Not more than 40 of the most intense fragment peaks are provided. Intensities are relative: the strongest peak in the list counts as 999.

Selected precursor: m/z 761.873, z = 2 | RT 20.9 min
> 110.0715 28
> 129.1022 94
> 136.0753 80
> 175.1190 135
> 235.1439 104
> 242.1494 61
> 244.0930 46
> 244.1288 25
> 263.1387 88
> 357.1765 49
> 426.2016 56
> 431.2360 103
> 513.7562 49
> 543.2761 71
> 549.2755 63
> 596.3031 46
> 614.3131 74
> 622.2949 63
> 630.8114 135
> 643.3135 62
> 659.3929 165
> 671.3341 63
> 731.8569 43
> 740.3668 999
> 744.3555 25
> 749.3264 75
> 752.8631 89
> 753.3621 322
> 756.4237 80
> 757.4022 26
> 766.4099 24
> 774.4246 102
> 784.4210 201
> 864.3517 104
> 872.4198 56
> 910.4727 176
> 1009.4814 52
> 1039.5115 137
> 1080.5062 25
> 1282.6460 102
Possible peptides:
1. YVYAHDDTNRLR - 0.99
Chemical formula: C66H99N21O21
Monoisotopic mass: 1521.7324 Da
Intensity explained: 43%
Backbone bonds with an ion: 6 of 11
Protein: Eukaryotic translation initiation factor 3 subunit C (A0A7M7QF20)
Protein positions: 518-529
Measured neutral mass: 1521.731 Da
Residues whose order the peaks leave open: Y1-V2, H5-D6, T8-L11
Labelled peaks:
y1 +R	175.1190
y5	659.3929
y6 +D	774.4246
y8^2+ +HD	513.7562
y9^2+ +A	549.2755
y10^2+ +Y	630.8114
b2 +YV	263.1387
b3 +Y	426.2016
b6 +AHD	749.3264
b7 +D	864.3517
y6-17	757.4022
y7-17	872.4198
y8-17	1009.4814
y10-17^2+	622.2949
y11-18^2+	671.3341
a2	235.1439
precursor-18^2+	752.8631
precursor-17^2+	753.3621
Imm-H	110.0715
Imm-Y	136.0753

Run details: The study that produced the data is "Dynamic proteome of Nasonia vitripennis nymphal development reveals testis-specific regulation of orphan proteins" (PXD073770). The sample was obtained from Nasonia vitripennis. Proteomic profiling of heads, legs and testes of Nasonia vitripennis males across four successive pupal stages (white, red-eyed white, bicolor, black nymph), with a focus on testis differentiation. Each tissue and stage was sampled as three independent pools of 64 wasps. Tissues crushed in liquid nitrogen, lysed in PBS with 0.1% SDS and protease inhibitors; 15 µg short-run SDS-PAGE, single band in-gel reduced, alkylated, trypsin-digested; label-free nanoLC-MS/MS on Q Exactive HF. The enzyme used for digestion was trypsin. Acquired on Q Exactive HF.